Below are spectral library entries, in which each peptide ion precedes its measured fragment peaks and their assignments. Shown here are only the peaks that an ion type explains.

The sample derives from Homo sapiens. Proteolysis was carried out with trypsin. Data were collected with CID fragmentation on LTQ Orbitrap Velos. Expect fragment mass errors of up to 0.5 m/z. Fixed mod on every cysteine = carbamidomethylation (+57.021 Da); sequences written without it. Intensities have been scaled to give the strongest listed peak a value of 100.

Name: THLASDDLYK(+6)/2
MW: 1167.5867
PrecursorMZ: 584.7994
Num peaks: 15
239.20 29 b2
352.38 25 b3
423.40 6 b4
429.40 8 y3
527.49 5 y4-NH3
534.54 18 y9^2
544.59 10 y4
575.68 100 prec-H2O^2
740.49 7 b7
746.55 11 y6
817.54 52 y7
818.58 18 y7 iso1
930.65 69 y8
931.65 29 y8 iso1
1016.54 6 b9
Confidence in the match: near certain, 99%

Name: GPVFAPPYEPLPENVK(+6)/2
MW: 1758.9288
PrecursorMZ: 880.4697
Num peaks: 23
444.37 8 a5
454.35 3 b5-H2O
472.34 22 b5
473.35 5 b5 iso1
569.36 3 b6
592.39 7 y5
593.44 1 y5 iso1
645.11 60 y11^2
680.64 4 y12^2
753.89 3 y13^2
802.62 8 y7
871.65 2 prec-H2O^2
958.58 6 b9
959.59 4 b9 iso1
1168.59 7 b11
1169.63 4 b11 iso1
1191.63 6 y10
1192.65 3 y10 iso1
1270.71 1 y11-H2O
1288.71 100 y11
1289.66 59 y11 iso1
1359.69 9 y12
1360.71 6 y12 iso1
Confidence in the match: near certain, 99%

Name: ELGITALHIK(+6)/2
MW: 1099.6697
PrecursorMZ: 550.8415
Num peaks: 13
395.48 2 b4-H2O
403.60 2 y3
430.16 6 y8^2
496.45 3 b5-H2O
516.60 3 y4
542.14 100 prec-H2O^2
587.57 5 y5
588.64 1 y5 iso1
688.59 23 y6
689.62 6 y6 iso1
817.67 2 b8-H2O
858.72 8 y8
859.70 3 y8 iso1
Confidence in the match: near certain, 99%

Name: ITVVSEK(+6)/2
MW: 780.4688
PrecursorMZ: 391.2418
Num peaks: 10
187.26 15 a2
197.28 3 b2-H2O
215.24 31 b2
296.41 10 b3-H2O
369.31 10 y3
382.33 80 prec-H2O^2
413.43 3 b4
468.42 16 y4
567.38 100 y5
668.50 23 y6
Confidence in the match: very likely, 90%

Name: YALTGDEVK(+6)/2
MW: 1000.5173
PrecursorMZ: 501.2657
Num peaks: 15
207.16 24 a2
235.20 36 b2
252.28 4 y2
348.38 13 b3
384.42 9 y7^2
431.42 6 b4-H2O
449.39 14 b4
492.46 87 prec-H2O^2
553.38 27 y5
554.36 3 y5 iso1
654.46 49 y6
655.48 8 y6 iso1
767.57 100 y7
768.50 15 y7 iso1
838.58 9 y8
Confidence in the match: near certain, 98%